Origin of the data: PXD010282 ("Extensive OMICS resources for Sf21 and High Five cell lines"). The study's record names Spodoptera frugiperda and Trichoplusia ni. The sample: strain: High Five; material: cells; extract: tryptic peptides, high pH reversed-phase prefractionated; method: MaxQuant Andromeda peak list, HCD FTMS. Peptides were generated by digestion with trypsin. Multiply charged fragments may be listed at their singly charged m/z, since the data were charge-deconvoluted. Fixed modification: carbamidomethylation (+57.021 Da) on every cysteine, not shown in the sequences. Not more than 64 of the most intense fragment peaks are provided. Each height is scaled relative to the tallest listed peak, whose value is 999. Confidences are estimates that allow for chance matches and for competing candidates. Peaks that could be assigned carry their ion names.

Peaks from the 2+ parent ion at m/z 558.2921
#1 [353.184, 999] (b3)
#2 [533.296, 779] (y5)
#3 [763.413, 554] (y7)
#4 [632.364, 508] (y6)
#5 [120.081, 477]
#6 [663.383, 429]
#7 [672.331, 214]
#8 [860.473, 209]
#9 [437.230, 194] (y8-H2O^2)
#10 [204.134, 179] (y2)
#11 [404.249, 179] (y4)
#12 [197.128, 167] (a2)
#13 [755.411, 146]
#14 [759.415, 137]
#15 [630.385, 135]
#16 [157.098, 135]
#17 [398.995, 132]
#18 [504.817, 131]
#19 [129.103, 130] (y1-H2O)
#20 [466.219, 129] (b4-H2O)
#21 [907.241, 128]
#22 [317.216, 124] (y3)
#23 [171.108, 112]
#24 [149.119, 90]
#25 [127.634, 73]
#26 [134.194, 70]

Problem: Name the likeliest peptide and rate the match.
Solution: (pyro)-QIQMVESIGK 0.99

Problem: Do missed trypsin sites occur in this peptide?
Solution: The peptide contains none.

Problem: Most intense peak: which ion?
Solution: The signal at m/z 353.184 is annotated b3: the first 3 residues (QIQ), charge 1+.

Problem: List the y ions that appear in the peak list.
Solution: y2, y3, y4, y5, y6 and y7.